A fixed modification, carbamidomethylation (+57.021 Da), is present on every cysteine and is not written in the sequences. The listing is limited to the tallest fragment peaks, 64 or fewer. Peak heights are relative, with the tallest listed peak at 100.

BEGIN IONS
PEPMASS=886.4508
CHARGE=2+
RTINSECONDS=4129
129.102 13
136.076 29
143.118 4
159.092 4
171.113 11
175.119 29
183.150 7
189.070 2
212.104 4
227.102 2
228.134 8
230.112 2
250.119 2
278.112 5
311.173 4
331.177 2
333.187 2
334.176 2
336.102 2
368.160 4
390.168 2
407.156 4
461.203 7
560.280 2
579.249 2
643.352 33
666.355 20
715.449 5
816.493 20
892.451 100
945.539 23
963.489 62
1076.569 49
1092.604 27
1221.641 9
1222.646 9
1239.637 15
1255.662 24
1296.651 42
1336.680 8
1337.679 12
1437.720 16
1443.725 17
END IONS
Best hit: VAGTFGYLAPEYAVTGR
P(correct): 0.99
Bonds covered: 11 of 16
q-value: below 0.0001
Observed mass: 1770.887 Da
Order taken from the database: V1-A2, P10-E11, Y12-V14, T15-G16
Interpreted peaks: 136.076 [imm. Y]; 143.118 [a2]; 171.113 [b2]; 175.119 [y1]; 212.104 [int AGT-18]; 227.102 [int PE]; 228.134 [b3]; 230.112 [int AGT]; 311.173 [b4-18]; 333.187 [y3]; 334.176 [int GYL]; 368.160 [int FGY]; 390.168 [int PEY]; 461.203 [int APEY]; 666.355 [y6]; 892.451 [y8]; 963.489 [y9]; 1076.569 [y10]; 1239.637 [y11]; 1296.651 [y12]; 1443.725 [y13]

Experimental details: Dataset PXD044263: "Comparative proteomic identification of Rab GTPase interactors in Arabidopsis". The sample analysed here came from Arabidopsis thaliana. Conditions of this sample: strain: Col-0; material: roots; treatment: naphthyl acetic acid; dose: 5 µM; time: 3 days after treatment (17 days growth); medium: 0.3x Murashige and Skoog, 1% sucrose, liquid; extract: anti-GFP co-immunoprecipitation of crosslinked microsomes. Protease for the digest: trypsin. For these measurements the instrument was Q Exactive.